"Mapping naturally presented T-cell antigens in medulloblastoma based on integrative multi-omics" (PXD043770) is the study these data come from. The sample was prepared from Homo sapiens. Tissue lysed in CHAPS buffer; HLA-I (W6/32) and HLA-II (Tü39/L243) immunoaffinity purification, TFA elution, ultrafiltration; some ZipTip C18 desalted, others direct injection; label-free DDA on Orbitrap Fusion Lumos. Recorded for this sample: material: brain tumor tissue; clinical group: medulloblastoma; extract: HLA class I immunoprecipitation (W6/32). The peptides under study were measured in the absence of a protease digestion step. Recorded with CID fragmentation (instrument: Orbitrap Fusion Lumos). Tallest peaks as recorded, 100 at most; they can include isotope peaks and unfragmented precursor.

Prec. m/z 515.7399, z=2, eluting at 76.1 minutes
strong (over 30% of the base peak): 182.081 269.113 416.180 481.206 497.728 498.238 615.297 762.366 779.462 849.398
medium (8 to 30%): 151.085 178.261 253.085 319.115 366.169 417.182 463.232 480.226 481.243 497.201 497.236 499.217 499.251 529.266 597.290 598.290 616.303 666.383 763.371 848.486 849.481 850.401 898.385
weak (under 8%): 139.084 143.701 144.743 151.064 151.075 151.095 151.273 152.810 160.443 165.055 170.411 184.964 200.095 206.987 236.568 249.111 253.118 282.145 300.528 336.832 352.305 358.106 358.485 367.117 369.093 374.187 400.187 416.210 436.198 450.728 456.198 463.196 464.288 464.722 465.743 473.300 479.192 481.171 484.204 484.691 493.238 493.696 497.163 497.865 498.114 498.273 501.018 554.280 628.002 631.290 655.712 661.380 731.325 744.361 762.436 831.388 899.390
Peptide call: EAVDSIFSY 99%
PTMs: none
Calculated mass: 1029.4655 Da
Precursor error: -0.2 ppm
Bonds covered: 5 of 8
From protein: SET domain-containing protein 4 (SETD4, Q9NVD3)
Protein positions: 186-194
Organism: Homo sapiens
Order not fixed by the main ion series: E1-V3, D4-S5
Fragment matches:
182.08,y1+
269.11,y2+
282.15,b3-H2O+
416.18,y3+
417.18,y3+ iso1
484.20,b5-H2O+
529.27,y4+
597.29,b6-H2O+
598.29,b6-H2O+ iso1
615.30,b6+
616.30,b6+ iso1
731.33,y6+
744.36,b7-H2O+
762.37,b7+
763.37,b7+ iso1
831.39,b8-H2O+
849.40,b8+
850.40,b8+ iso1